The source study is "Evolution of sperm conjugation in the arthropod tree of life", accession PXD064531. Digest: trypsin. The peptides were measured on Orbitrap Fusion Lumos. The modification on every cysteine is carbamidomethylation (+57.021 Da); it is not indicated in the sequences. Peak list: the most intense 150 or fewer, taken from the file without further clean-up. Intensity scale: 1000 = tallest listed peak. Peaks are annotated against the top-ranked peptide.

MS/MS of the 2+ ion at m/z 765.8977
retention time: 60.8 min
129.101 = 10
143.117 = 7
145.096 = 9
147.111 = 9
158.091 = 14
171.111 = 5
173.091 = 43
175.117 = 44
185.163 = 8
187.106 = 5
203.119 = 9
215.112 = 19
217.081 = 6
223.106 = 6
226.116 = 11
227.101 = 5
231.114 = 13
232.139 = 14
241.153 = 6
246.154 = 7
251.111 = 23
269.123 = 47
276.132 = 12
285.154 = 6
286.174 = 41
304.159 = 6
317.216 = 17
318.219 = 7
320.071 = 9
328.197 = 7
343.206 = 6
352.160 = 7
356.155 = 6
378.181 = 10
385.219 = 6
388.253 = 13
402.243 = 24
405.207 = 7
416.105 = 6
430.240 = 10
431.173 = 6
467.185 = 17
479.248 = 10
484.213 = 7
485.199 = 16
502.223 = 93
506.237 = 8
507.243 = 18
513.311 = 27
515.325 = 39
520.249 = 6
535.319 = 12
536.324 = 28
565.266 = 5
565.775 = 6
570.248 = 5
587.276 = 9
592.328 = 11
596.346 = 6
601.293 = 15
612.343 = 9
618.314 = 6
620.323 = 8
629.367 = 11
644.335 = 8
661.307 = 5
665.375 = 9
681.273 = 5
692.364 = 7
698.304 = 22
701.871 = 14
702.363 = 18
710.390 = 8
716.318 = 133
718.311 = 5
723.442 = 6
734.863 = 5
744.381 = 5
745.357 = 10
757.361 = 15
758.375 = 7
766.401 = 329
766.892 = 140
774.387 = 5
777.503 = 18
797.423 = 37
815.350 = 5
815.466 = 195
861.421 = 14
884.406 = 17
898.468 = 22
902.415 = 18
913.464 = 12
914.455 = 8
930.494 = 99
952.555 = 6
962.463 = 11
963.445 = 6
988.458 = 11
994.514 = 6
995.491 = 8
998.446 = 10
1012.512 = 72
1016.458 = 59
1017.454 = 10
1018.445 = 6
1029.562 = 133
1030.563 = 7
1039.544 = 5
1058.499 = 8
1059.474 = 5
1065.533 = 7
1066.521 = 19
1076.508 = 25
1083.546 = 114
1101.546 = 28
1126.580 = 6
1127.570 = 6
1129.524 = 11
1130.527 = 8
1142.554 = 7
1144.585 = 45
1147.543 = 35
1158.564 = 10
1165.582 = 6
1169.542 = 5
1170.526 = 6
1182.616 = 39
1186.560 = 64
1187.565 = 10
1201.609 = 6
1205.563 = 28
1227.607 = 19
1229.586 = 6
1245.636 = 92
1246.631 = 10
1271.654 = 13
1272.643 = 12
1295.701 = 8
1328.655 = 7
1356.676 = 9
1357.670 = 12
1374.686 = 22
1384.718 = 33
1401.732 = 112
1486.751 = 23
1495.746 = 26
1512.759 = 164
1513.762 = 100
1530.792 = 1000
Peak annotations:
  175.12 y1 +R
  232.14 y2 +G
  402.24 y4 +GI
  515.33 y5 +L
  629.37 y6 +N
  815.47 y8 +VS
  930.49 y9 +D
  1029.56 y10 +V
  1144.59 y11 +D
  1245.64 y12 +T
  1401.73 y13 +R
  502.22 b4
  601.29 b5 +V
  716.32 b6 +D
  902.42 b8 +VS
  1016.46 b9 +N
  1186.56 b11 +LG
  1356.68 b13 +IG
  158.09 y1-NH3
  215.11 y2-NH3
  328.20 y3-NH3
  385.22 y4-NH3
  612.34 y6-NH3
  913.46 y9-NH3
  1126.58 y11-H2O
  1384.72 y13-NH3
  692.36 y13-H2O^2
  269.12 b2-NH3
  484.21 b4-H2O
  485.20 b4-NH3
  698.30 b6-H2O
  884.41 b8-H2O
  998.45 b9-H2O
  1169.54 b11-NH3
  988.46 a9
  1158.56 a11
  285.15 internal NLG
  431.17 internal TDVD
  1017.45 b9+i
  1030.56 y10+i
  1187.57 b11+i
  1246.63 y12+i
  1357.67 b13+i
Proposed sequence: ERTDVDVSNLGIGR, high
Molecular formula: C62H107N21O24 | Theoretical neutral mass: 1529.7798 Da | Precursor error: +0.7 ppm | Backbone bonds with an ion: 12 of 13 | Protein match: Cytosol aminopeptidase (g.23098, A0A1B6G7K8) | Position in protein: 430-443